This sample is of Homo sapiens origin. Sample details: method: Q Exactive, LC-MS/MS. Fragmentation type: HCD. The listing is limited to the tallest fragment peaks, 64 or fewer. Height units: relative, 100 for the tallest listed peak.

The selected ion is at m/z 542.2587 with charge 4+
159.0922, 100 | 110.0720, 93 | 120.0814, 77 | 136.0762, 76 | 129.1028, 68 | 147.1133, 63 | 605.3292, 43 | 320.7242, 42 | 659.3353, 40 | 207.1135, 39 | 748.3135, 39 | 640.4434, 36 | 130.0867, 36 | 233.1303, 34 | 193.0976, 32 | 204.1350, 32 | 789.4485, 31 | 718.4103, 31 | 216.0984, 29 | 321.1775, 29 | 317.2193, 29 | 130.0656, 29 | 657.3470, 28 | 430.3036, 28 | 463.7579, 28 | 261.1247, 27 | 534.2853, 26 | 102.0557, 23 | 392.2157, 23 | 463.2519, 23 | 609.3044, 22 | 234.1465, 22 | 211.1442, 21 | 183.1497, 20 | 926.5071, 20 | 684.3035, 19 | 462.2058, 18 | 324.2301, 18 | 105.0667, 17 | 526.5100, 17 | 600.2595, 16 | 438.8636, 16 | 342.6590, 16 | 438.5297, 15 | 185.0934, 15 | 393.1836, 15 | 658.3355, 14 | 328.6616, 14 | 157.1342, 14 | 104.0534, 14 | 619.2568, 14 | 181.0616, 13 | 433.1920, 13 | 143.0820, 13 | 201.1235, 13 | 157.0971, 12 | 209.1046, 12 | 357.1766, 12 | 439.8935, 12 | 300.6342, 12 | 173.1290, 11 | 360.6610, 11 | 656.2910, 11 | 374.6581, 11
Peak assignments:
147.1133	y1 +K
234.1465	y2 +S
321.1775	y3 +S
392.2157	y4 +A
463.2519	y5 +A
534.2853	y6 +A
605.3292	y7 +A
718.4103	y8 +L
789.4485	y9 +A
926.5071	y10 +H
463.7579	y10(2+)
659.3353	y13(2+) +PYM
439.8935	y13(3+)
433.1920	b3 +M[Oxidation]ER
748.3135	b5 +WE
374.6581	b5(2+)
129.1028	y1-H2O
130.0867	y1-NH3
143.0820	internal AA
209.1046	internal HA
233.1303	internal PY-CO
261.1247	internal PY
600.2595	internal PYMHA
102.0557	immonium E
104.0534	immonium M
110.0720	immonium H
136.0762	immonium Y
159.0922	immonium W
ID: M[Oxidation]ERWETPYMHALAAAASSK (confidence 0.99)
Mods: oxidation on M1
Elemental formula: C94H144N26O29S2
Precursor mass error: +1.1 ppm
Explained intensity: 55%
Backbone bonds with an ion: 13 of 18
Species: Homo sapiens
Observed mass: 2165.006 Da